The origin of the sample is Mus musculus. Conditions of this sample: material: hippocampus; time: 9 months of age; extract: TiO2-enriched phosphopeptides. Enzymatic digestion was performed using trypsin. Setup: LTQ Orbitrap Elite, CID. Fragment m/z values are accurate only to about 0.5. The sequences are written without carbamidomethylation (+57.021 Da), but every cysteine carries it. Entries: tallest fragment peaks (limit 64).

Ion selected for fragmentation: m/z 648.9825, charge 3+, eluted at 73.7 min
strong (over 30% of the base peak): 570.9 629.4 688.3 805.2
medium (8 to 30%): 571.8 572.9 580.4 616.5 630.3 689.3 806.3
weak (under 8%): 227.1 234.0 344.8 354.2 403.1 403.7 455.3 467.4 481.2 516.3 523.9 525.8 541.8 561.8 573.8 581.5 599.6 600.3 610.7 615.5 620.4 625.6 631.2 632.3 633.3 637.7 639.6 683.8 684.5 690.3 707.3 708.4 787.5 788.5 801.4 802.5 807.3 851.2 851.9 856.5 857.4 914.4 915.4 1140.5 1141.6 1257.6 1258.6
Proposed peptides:
1. SRPAS[Phospho]PEPELLPELDSK: fairly high, 90%
2. S[Phospho]RPASPEPELLPELDSK: very low, 10%
The peaks do not settle the modification site.
Mods: phosphorylation on S5; Elemental formula: C81H134N21O32P; Calculated mass: 1943.9241 Da; Error: +0.8 ppm; Explained intensity: 75%; Bonds covered: 6 of 16; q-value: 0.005; From protein: Kinesin-like protein KIF1A (Kif1a, P33173); Species: Mus musculus; Neutral mass: 1943.926 Da; Specificity: one end was not made by the enzyme
Labelled peaks, assuming the first: 344.8 is y6²⁺; 354.2 is b7-H3PO4²⁺; 516.3 is b9²⁺; 523.9 is b10-H3PO4²⁺; 570.9 is y10²⁺; 580.4 is b11-H3PO4²⁺; 616.5 is p-H3PO4³⁺; 629.4 is b11²⁺; 688.3 is y6; 689.3 is y6+i; 707.3 is b7-H3PO4; 708.4 is b7-H3PO4+i; 801.4 is y7; 805.2 is b7; 806.3 is b7+i; 851.9 is y15²⁺; 856.5 is b15²⁺; 1140.5 is y10; 1141.6 is y10+i